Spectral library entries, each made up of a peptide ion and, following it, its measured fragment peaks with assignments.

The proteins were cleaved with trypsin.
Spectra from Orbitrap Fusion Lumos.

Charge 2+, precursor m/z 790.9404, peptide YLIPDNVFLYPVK
136.075 57 <imm. Y>
147.113 24 <y1>
158.092 11
159.077 9
159.092 16
171.113 8
173.092 19
173.129 8
175.119 100
183.149 10
185.165 24
187.107 12
197.128 13
199.181 10
200.140 9
201.124 18
211.144 8
213.088 8
213.160 12
215.139 15
216.098 20
221.128 19
226.119 8
227.176 8
229.118 15
242.149 10
243.109 12
249.124 10
249.160 57 <a2>
272.172 9
277.155 46 <b2>
284.125 8
287.135 14
304.162 8
315.166 11
327.131 12 <int(PDN)>
342.202 10
343.234 22 <y3>
370.174 18
386.203 17
388.183 28
398.205 10
426.199 10 <int(PDNV)>
459.255 12
487.253 20
506.299 17 <y4>
573.272 8
596.326 8 <y10 2+>
601.296 10
669.322 8
686.348 11 <int(PDNVFL)>
746.379 80
755.366 9
756.432 8
766.447 13 <y6>
772.394 37
773.382 30
830.461 8
943.531 8
1027.494 12
1066.543 8
1126.558 10
1191.640 36 <y10>
1237.505 8
Posterior probability: 0.99

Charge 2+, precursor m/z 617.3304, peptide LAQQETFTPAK
129.102 8 <y1-H2O>
130.086 6 <y1-NH3>
146.092 6
147.113 20 <y1>
157.134 36 <a2>
173.129 4
175.119 6
183.077 7
185.129 26 <b2>
197.129 4
200.103 14 <int(AQ)>
212.103 5
215.140 15
218.150 9 <y2>
239.114 6
240.098 24
243.134 6
249.124 4 <int(TF)>
257.125 11 <int(QQ)>
297.193 5 <y3-H2O>
313.188 14 <b3>
315.204 100 <y3>
328.162 6 <int(AQQ)>
330.215 5
369.144 7
375.200 4
398.243 4 <y4-H2O>
416.252 33 <y4>
452.178 5
452.235 4 <y8-H2O 2+>
470.189 8
486.738 7
507.257 5
507.751 11
516.264 53 <y9-H2O 2+>
525.268 5 <y9 2+>
543.271 4
545.311 5 <y5-H2O>
552.276 4 <b5-H2O>
563.320 16 <y5>
571.255 4
599.249 5
620.275 5
646.357 5 <y6-H2O>
664.369 37 <y6>
717.323 5
718.308 4
732.350 4
733.357 6
775.399 10 <y7-H2O>
793.411 54 <y7>
862.413 7
885.417 4
903.455 9 <y8-H2O>
904.444 27 <y8-NH3>
905.436 7
921.471 52 <y8>
973.449 5
990.471 5
1015.477 5
1031.515 5 <y9-H2O>
1032.502 29 <y9-NH3>
1049.527 20 <y9>
1120.564 20 <y10>
Posterior probability: 0.99